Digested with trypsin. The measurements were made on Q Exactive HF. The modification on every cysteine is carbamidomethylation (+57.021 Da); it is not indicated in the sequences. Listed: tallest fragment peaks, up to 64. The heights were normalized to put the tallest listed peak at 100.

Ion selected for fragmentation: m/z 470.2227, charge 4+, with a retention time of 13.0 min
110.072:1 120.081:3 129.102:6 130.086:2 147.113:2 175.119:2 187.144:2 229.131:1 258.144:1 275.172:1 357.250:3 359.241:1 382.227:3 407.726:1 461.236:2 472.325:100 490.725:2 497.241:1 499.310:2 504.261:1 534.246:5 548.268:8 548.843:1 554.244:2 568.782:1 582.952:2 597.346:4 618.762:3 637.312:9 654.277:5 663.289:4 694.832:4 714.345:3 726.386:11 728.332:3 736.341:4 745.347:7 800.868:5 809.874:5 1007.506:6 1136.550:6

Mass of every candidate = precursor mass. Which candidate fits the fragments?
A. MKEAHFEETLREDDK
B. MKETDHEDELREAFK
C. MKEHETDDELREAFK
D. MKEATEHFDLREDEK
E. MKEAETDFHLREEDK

B, i.e. MKETDHEDELREAFK.

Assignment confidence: almost certain, 99%
Marked peaks:
637.312 → y10 2+
745.347 → y12 2+
1136.550 → y9
129.102 → y1-H2O
1007.506 → y8
800.868 → y13-H2O 2+
809.874 → y13 2+
736.341 → y12-H2O 2+
694.832 → y11 2+
120.081 → immonium F
382.227 → y6 2+
147.113 → y1
582.952 → y14 3+
130.086 → y1-NH3
568.782 → y9 2+
110.072 → immonium H
504.261 → y8 2+
497.241 → y12 3+